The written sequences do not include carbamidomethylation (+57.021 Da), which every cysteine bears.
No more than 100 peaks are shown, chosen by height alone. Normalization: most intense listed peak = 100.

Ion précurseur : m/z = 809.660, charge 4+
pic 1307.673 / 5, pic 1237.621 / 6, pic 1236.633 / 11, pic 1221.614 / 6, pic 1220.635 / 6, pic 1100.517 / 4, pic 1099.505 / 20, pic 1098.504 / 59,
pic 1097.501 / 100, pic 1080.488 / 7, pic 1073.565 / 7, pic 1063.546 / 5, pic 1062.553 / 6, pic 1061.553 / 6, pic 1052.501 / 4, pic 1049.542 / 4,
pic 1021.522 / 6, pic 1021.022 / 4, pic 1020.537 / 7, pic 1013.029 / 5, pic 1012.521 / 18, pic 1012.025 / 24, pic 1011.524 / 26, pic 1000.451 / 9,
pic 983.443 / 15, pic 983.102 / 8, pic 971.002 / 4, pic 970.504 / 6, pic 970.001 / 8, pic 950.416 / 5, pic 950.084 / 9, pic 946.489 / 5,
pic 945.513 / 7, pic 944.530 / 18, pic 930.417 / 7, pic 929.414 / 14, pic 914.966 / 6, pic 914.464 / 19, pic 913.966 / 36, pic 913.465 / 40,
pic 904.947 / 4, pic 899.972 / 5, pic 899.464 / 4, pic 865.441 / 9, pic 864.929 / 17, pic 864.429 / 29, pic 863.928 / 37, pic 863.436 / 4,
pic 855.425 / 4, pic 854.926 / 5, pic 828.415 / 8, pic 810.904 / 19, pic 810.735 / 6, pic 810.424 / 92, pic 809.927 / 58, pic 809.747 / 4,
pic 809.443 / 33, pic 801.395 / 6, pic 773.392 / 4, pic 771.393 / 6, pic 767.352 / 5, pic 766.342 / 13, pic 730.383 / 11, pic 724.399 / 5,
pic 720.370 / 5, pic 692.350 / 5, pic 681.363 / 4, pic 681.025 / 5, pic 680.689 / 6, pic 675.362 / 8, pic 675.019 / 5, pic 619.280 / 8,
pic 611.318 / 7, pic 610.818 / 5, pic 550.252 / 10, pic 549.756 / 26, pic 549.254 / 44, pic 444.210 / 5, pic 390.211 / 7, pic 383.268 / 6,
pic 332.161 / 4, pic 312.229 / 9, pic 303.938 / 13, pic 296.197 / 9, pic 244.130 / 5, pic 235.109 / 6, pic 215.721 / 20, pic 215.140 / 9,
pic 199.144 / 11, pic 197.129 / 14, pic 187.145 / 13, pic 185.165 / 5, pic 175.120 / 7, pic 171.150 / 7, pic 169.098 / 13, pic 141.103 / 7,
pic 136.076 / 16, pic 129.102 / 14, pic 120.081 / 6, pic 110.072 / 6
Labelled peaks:
110.072  immonium H
120.081  immonium F
136.076  immonium Y
141.103  internal PA-CO
169.098  internal PA
175.120  y1
187.145  internal IT-CO
197.129  internal PV
215.140  internal IT
235.109  internal AY
332.161  internal PAY
390.211  y3
549.254  y9^2
549.756  y9^2+i
550.252  y9^2+2i
619.280  y5
680.689  b19^3
681.025  b19^3+i
681.363  b19^3+2i
720.370  b13^2
766.342  y6
767.352  y6+i
773.392  b7
828.415  b15^2
854.926  b16-H2O^2
855.425  b16-H2O^2+i
863.928  b16^2
864.429  b16^2+i
864.929  b16^2+2i
904.947  b17-NH3^2
913.465  b17^2
913.966  b17^2+i
914.464  b17^2+2i
914.966  b17^2+3i
929.414  y7
930.417  y7+i
970.001  b18^2
970.504  b18^2+i
971.002  b18^2+2i
1000.451  y8
1011.524  b19-H2O^2
1012.025  b19-H2O^2+i
1012.521  b19-H2O^2+2i
1013.029  b19-H2O^2+3i
1020.537  b19^2
1049.542  b9
1061.553  b20-NH3^2
1080.488  y9-NH3
1097.501  y9
1098.504  y9+i
1099.505  y9+2i
1100.517  y9+3i
Candidate sequences:
1) MKEIAEAYLGHPVTN(deam)AVITVPAYFNDSQR - 80%
Neutral mass: 3234.611 Da

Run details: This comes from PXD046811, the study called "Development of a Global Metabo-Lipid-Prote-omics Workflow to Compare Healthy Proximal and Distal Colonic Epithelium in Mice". organism=Mus musculus. Recorded for this sample: genotype: wild type; health: healthy. Peptides were generated by digestion with trypsin. Acquisition: HCD on Q Exactive HF-X.